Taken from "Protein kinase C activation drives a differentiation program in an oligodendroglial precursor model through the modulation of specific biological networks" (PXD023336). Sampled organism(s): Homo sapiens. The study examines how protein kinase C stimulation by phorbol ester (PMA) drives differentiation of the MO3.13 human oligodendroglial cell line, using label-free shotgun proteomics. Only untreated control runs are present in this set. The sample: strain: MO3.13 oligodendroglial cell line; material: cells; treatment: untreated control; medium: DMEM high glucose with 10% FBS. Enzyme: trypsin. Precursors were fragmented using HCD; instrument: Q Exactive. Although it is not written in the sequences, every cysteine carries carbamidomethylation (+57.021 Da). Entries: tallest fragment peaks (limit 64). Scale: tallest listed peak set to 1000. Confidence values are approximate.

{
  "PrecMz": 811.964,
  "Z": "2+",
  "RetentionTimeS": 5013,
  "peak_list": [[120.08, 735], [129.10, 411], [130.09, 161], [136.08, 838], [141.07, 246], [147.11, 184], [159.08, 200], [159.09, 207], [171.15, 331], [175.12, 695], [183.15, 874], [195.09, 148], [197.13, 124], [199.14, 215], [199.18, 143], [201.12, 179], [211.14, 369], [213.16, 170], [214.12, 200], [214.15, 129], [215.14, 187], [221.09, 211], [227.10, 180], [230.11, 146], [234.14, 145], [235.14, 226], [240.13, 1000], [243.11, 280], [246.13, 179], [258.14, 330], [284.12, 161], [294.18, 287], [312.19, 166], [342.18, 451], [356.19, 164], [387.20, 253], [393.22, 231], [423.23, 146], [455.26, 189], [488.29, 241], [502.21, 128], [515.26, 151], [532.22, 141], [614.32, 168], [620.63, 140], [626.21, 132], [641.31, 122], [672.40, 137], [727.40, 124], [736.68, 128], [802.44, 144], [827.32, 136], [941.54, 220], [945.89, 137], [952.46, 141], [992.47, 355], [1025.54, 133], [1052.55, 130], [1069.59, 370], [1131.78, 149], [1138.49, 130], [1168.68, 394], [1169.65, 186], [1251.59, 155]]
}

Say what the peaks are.
- y1, 175.12
- y3, 387.20
- y4, 515.26
- y5, 614.32
- y6, 727.40
- y8, 941.54
- y9, 1069.59
- y10, 1168.68
- b2, 214.12
- b3, 342.18
- b4, 455.26
- internal-NQL, 356.19

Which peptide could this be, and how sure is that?
VNQLVQTLIVQPDR - firm

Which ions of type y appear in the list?
y1, y3, y4, y5, y6, y8, y9 and y10.

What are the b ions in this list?
b2, b3 and b4.

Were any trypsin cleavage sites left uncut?
None.